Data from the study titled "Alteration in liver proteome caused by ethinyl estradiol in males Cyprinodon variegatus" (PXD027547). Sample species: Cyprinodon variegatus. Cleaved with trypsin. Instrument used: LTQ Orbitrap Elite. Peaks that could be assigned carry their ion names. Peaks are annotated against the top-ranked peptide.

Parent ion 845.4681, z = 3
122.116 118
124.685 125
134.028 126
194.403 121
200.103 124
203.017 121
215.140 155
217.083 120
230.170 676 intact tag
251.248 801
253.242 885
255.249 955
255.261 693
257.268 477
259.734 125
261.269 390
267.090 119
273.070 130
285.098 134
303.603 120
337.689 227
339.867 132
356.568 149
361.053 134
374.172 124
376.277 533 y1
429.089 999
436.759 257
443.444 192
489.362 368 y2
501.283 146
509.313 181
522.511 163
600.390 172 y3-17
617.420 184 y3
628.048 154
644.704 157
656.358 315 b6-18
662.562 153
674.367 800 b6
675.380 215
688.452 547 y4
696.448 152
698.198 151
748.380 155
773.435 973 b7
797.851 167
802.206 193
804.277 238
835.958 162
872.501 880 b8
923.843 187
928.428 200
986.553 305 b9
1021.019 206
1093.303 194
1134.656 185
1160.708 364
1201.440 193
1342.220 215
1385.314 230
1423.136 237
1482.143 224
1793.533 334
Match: [TMT6plex]-GSGVGSVVNMTLTDAEVAQLK[TMT6plex]
Assignment confidence: 90%
PTMs: a TMT 6/10/11-plex tag on the N-terminus and a TMT 6/10/11-plex tag on K21
Molecular formula: C103[13C]8H190N26[15N]2O36S
Calculated mass: 2533.3827 Da
Precursor error: -0.1 ppm
Protein: L-lactate dehydrogenase (A0A3Q2GQM8)
Organism: Cyprinodon variegatus
Neutral mass: 2533.382 Da
Residues the ladder does not order: G1-S6, M10-V17